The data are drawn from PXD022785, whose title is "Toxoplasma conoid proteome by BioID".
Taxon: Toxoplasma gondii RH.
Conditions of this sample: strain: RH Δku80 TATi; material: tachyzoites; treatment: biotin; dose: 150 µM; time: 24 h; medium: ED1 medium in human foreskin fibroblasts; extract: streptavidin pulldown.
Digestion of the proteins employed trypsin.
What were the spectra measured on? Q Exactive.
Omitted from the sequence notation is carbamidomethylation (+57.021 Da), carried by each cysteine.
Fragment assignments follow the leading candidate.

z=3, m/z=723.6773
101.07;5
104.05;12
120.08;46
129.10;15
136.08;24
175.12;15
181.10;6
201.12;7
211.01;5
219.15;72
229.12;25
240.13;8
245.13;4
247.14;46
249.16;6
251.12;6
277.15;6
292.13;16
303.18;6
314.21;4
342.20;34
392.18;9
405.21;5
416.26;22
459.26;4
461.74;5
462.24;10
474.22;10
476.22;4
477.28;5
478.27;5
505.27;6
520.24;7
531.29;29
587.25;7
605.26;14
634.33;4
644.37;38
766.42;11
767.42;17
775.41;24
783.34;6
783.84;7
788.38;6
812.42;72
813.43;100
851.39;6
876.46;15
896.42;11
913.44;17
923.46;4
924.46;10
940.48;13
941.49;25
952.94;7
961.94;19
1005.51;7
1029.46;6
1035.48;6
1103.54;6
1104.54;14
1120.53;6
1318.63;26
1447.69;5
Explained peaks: 101.07 -> immonium Q | 104.05 -> immonium M | 120.08 -> immonium F | 175.12 -> y1 | 201.12 -> int(LD-CO) | 219.15 -> a2 | 229.12 -> int(LD) | 247.14 -> b2 | 303.18 -> y2 | 342.20 -> int(LDL) | 416.26 -> y3 | 474.22 -> int(SEKE) | 476.22 -> int(MSEK) | 531.29 -> y4 | 644.37 -> y5 | 775.41 -> y6 | 788.38 -> y13++ | 851.39 -> b7 | 876.46 -> y7 | 896.42 -> y15++ | 952.94 -> y16-H2O++ | 961.94 -> y16++ | 1005.51 -> y8 | 1035.48 -> y17++ | 1120.53 -> y9 | 1318.63 -> y11
Peptide: VFMSEKEPTDETMLDLQR (confidence 0.99)
Modifications: none
Chemical formula: C92H149N23O33S2
Precursor error: -1.3 ppm
Matched intensity: 51%
Bond coverage: 14 of 17
From protein: Serine/threonine-protein kinase ROP18 (ROP18, Q2PAY2)
Residues: 282-299
Organism: Toxoplasma gondii
Observed mass: 2168.010 Da